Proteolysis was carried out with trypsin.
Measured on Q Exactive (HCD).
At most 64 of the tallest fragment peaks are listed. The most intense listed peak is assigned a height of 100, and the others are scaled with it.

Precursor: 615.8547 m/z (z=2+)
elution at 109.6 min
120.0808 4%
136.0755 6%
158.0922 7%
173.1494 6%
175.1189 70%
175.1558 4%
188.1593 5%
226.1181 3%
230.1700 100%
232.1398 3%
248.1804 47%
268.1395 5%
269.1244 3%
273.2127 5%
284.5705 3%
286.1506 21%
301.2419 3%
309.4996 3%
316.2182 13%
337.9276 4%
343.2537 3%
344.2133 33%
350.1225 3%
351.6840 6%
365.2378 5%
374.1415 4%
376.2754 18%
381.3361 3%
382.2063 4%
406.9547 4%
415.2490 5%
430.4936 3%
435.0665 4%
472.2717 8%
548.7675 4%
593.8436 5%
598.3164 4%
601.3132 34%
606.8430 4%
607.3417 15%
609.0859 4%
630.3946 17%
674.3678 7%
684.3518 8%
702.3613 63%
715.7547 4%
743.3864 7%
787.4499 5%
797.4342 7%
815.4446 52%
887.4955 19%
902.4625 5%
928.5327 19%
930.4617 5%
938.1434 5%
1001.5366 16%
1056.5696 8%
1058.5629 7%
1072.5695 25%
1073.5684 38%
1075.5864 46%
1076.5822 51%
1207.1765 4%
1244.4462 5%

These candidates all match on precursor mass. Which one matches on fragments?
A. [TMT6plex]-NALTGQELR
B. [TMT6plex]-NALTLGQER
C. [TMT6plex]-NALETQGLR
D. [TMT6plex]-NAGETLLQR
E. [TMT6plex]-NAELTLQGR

Answer: D
Matched b and y ions: 5 for A, 5 for B, 5 for C, 10 for D and 6 for E.

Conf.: very strong
Annotated peaks: y1-NH3 158.0922, y1 175.1189, whole tag 230.1700, y2-NH3 286.1506, a1 316.2182, b1 344.2133, b2 415.2490, b3 472.2717, b4 601.3132, prec-H2O^2+ 606.8430, prec-NH3^2+ 607.3417, y5 630.3946, a5 674.3678, b5-H2O 684.3518, b5 702.3613, a6 787.4499, b6-H2O 797.4342, b6 815.4446, y8 887.4955, b7 928.5327